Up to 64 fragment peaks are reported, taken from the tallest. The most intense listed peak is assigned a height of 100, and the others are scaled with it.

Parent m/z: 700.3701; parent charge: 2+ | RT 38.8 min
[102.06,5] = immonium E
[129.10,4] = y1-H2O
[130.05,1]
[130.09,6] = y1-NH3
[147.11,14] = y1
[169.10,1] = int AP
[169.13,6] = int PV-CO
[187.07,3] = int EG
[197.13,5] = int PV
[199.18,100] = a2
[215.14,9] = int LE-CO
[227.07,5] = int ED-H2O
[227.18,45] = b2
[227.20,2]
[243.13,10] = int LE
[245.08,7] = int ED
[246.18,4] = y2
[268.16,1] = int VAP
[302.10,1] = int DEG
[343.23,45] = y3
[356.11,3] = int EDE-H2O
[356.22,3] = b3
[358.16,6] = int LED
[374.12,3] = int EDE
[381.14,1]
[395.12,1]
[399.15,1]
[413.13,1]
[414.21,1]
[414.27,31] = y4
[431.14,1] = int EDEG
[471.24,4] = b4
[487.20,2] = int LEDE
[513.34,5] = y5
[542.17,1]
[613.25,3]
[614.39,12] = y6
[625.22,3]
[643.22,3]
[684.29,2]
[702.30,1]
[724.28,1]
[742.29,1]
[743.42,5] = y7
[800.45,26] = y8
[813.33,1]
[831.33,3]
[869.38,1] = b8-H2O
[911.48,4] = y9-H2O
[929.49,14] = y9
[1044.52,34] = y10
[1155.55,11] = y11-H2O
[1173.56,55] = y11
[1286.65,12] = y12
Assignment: ILEDEGETVAPVK (very high)
Mass error: +1.0 ppm; Explained intensity: 95%; Backbone bonds with an ion: 12 of 12; Residues whose order the peaks leave open: none

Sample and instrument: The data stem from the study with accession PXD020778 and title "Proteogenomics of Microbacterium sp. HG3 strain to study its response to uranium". Organism: Microbacterium sp. Proteolytic enzyme: trypsin. Instrument = Q Exactive HF.